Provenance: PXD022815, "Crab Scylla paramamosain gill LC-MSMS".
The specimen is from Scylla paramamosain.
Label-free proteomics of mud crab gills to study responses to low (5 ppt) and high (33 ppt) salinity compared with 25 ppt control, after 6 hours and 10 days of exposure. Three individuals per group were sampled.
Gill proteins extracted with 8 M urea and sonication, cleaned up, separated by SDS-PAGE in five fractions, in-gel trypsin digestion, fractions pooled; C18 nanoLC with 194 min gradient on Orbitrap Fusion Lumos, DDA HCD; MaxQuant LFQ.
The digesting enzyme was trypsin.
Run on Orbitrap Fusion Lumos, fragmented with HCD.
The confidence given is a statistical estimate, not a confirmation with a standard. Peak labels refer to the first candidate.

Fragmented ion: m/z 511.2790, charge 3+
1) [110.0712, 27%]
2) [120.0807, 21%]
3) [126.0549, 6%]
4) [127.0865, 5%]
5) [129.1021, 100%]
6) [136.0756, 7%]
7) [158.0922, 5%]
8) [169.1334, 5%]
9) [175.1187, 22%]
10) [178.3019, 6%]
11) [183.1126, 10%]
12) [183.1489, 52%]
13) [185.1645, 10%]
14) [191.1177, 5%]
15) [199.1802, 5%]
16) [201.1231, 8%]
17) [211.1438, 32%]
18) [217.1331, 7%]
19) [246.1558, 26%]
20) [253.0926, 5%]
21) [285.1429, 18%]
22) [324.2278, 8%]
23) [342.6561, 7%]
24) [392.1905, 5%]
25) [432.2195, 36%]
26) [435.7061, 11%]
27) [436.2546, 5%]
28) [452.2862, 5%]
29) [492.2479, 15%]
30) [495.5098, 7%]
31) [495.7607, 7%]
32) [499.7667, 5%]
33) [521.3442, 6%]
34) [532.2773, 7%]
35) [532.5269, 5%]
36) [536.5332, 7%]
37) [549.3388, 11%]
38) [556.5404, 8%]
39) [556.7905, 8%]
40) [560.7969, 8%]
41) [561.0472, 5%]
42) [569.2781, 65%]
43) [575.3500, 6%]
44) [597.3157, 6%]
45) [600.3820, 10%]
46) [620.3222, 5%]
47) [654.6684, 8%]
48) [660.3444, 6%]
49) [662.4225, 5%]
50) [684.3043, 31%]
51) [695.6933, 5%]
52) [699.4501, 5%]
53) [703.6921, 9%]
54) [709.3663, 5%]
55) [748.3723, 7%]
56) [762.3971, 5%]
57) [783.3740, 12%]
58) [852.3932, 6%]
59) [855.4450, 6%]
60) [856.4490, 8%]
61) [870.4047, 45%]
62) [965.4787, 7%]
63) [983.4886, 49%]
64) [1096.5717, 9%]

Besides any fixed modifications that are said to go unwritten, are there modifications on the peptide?
Yes. To report: cyclisation to pyroglutamate on the N-terminus.

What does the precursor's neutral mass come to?
1530.815 Da, found by subtracting 1.00728 from the m/z and multiplying the difference by 3.

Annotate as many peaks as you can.
110.0712: imm. H | 158.0922: y1-NH3 | 175.1187: y1 | 183.1126: a2 | 183.1489: internal-PI-CO | 201.1231: internal-LS | 211.1438: internal-PI | 246.1558: y2 | 253.0926: internal-DH | 285.1429: y5^2+ | 324.2278: internal-PIL | 342.6561: y6^2+ | 392.1905: y7^2+ | 432.2195: y4 | 435.7061: y8^2+ | 436.2546: b4 | 492.2479: y9^2+ | 521.3442: a5 | 549.3388: b5 | 569.2781: y5 | 597.3157: y11^2+ | 662.4225: b6 | 684.3043: y6 | 783.3740: y7 | 852.3932: y8-H2O | 870.4047: y8 | 965.4787: y9-H2O | 983.4886: y9 | 1096.5717: y10

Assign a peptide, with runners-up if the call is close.
- [-17.0265]-QVKPILSVDHGEAR (confidence 99%)

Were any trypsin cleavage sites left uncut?
The peptide contains none.

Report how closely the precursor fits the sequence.
The mass error is -0.2 ppm, as the calculated m/z is 511.2791.